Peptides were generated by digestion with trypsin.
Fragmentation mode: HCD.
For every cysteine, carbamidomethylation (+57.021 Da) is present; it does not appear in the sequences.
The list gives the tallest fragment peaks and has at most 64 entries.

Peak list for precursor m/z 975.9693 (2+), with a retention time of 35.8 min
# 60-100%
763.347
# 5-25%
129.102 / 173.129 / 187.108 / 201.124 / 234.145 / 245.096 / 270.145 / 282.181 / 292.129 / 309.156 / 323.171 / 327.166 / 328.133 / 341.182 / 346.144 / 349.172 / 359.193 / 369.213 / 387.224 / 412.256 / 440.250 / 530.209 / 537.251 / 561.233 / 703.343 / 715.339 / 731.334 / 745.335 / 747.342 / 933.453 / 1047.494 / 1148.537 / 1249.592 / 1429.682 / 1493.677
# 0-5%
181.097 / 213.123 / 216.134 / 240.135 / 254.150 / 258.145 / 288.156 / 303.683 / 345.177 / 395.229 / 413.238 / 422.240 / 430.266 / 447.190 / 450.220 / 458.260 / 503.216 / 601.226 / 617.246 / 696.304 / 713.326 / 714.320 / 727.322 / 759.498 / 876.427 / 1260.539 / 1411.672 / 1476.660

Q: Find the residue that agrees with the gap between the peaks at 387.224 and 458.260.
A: The peaks are 71.036 apart, matching alanine (A) with residue mass 71.037.

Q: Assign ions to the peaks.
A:
234.145 y2
349.172 y3
450.220 y4
537.251 y5
763.347 y7
876.427 y8
933.453 y9
1047.494 y10
1148.537 y11
1249.592 y12
1493.677 y14
747.342 y14(2+)
187.108 b2
387.224 b4
458.260 b5
129.102 y1-H2O
216.134 y2-H2O
745.335 y7-H2O
1429.682 y14-CH4SO
1476.660 y14-NH3
715.339 y14-CH4SO(2+)
282.181 b3-H2O
369.213 b4-H2O
440.250 b5-H2O
430.266 a5
173.129 internal-SL-CO
201.124 internal-SL
245.096 internal-PM(ox)
270.145 internal-SLS-H2O
288.156 internal-SLS
328.133 internal-PM(ox)T-H2O
346.144 internal-PM(ox)T
359.193 internal-SLSA
447.190 internal-PM(ox)TT
530.209 internal-PESTD
561.233 internal-PM(ox)TTN

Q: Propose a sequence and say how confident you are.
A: VSLSAPM(ox)TTNGLPESTDSK [0.99]